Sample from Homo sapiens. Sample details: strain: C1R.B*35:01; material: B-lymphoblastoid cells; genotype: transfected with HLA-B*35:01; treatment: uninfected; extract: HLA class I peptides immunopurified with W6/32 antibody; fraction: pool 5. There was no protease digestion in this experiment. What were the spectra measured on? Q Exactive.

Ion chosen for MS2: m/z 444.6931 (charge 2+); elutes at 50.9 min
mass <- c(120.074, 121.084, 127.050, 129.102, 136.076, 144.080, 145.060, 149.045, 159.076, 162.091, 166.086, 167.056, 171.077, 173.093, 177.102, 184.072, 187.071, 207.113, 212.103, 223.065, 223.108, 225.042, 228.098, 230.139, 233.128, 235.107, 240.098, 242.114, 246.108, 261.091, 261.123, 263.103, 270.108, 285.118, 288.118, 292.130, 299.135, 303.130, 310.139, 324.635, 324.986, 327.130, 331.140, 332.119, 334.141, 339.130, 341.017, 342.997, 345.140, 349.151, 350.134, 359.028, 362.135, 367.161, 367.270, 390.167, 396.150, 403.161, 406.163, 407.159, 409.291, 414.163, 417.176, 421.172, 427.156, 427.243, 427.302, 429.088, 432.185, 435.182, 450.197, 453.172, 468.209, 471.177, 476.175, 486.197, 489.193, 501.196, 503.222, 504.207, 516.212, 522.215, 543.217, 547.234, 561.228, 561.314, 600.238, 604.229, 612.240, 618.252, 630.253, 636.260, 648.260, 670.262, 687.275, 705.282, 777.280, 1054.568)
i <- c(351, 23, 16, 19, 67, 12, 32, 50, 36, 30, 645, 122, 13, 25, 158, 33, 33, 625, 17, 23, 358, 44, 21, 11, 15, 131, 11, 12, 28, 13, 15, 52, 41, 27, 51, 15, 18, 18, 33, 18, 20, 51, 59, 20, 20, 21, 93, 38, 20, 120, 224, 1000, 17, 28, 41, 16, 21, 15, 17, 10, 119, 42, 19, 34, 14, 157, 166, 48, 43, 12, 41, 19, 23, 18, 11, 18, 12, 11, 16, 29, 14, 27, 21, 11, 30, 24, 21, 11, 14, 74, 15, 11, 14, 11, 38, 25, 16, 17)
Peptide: SFDATGSGF (0.99)
Monoisotopic mass: 887.3661 Da; Bond coverage: 7 of 8; Protein: Plectin (PLEC, Q15149); Protein positions: 4642-4650; Species: Homo sapiens; Residues whose order the peaks leave open: S1-F2
Annotated peaks:
| m/z | ion |
|---|---|
| 166.09 | y1 |
| 207.11 | a2 |
| 223.11 | y2 |
| 228.10 | internal-TGS-H2O |
| 235.11 | b2 |
| 246.11 | internal-TGS |
| 270.11 | internal-DAT-H2O |
| 288.12 | internal-DAT |
| 292.13 | y3-H2O |
| 303.13 | internal-TGSG |
| 310.14 | y3 |
| 334.14 | internal-FDA |
| 345.14 | internal-DATG |
| 349.15 | y4-H2O |
| 350.13 | b3 |
| 367.16 | y4 |
| 403.16 | b4-H2O |
| 421.17 | b4 |
| 450.20 | y5-H2O |
| 468.21 | y5 |
| 504.21 | b5-H2O |
| 522.22 | b5 |
| 561.23 | b6-H2O |
| 636.26 | y7-H2O |
| 648.26 | b7-H2O |
| 705.28 | b8-H2O |